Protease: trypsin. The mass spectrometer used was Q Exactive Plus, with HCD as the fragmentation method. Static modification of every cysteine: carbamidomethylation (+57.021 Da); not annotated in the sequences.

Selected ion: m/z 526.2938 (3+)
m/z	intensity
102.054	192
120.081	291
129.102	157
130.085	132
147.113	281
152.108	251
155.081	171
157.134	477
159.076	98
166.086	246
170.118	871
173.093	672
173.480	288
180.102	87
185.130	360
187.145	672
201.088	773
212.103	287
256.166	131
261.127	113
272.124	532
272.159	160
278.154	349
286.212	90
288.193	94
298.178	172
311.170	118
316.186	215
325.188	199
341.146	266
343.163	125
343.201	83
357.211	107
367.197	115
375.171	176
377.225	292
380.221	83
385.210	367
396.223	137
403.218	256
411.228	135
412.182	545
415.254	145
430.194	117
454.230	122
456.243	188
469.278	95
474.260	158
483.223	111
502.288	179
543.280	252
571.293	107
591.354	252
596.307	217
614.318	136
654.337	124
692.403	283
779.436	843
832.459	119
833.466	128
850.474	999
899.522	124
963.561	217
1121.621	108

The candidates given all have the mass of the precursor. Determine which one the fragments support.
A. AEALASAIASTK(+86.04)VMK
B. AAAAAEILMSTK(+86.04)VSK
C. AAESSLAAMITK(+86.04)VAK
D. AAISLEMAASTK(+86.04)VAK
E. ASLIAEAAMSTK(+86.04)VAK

The peptide is AEALASAIASTK(+86.04)VMK (A). b and y ions matched in the spectrum: 15 for A, 1 for B, 2 for C, 3 for D and 4 for E.

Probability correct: 0.90
Interpreted peaks: E immonium 102.05; y1-H2O 129.10; y1-NH3 130.09; y1 147.11; int AL-CO 157.13; int AS 159.08; a2 173.09; int AL 185.13; b2 201.09; int ALA 256.17; y2-NH3 261.13; b3 272.12; y2 278.15; int TK(+86.04)-CO 288.19; int TK(+86.04)-H2O 298.18; int TK(+86.04) 316.19; int ALAS 343.20; b4-H2O 367.20; y3 377.23; b4 385.21; int STK(+86.04) 403.22; int TK(+86.04)V 415.25; b5 456.24; int ASTK(+86.04) 474.26; int STK(+86.04)V 502.29; b6 543.28; y4 591.35; b7-H2O 596.31; b7 614.32; y5 692.40; y6 779.44; y7-H2O 832.46; y7-H2O M+1 833.47; y7 850.47; y8 963.56; y10 1121.62